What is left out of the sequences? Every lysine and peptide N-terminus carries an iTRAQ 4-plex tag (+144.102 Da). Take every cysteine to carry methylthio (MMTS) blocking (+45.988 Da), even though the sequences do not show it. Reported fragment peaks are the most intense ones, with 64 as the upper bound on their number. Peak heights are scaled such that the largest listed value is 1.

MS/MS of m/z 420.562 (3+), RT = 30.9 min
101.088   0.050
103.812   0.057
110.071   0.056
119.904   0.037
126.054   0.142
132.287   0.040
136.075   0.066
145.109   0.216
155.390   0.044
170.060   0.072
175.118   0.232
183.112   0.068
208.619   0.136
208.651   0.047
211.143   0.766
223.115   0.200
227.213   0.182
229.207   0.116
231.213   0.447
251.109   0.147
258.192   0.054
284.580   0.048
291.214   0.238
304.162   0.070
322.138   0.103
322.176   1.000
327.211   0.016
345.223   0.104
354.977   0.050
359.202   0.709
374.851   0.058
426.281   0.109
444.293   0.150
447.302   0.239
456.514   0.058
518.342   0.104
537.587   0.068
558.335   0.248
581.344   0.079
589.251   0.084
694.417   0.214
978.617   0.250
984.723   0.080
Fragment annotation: 359.202 [y3], 558.335 [b4], 175.118 [y1], 145.109 [cleaved tag], 444.293 [b3], 426.281 [b3-H2O], 345.223 [b2], 589.251 [y5], 258.192 [b1], 327.211 [b2-H2O]
Sequence: LSVNIDDPSR
Reliability: 99%
Chemical formula: C50[13C]3H90N15[15N]O19
Calculated mass: 1258.6639 Da
Share of listed intensity explained: 26%
Order not fixed by the main ion series: P8-S9

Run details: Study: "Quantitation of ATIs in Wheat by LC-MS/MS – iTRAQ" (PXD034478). Organisms in this study: Triticum aestivum and Triticum turgidum subsp. durum. Amylase/trypsin inhibitors (ATIs) were silenced in common wheat (Bobwhite, by RNAi) and durum wheat (Svevo, by CRISPR-Cas9 editing), and controls and silenced lines were compared by several LC-MS/MS quantitation approaches. In this iTRAQ dataset each durum or common wheat repetition combined the control cultivar (two channels) and one silenced line (two channels) in a 4-plex, fractionated into 12 high-pH fractions. The sample: material: wholemeal flour (grain); extract: total extractable protein (50% 1-propanol, Tris-HCl, DTT), tryptic peptides; itraq mix: control cultivar (114, 116) and ATI-silenced line (115, 117). The proteins had been digested by trypsin. Instrument | Q Exactive HF.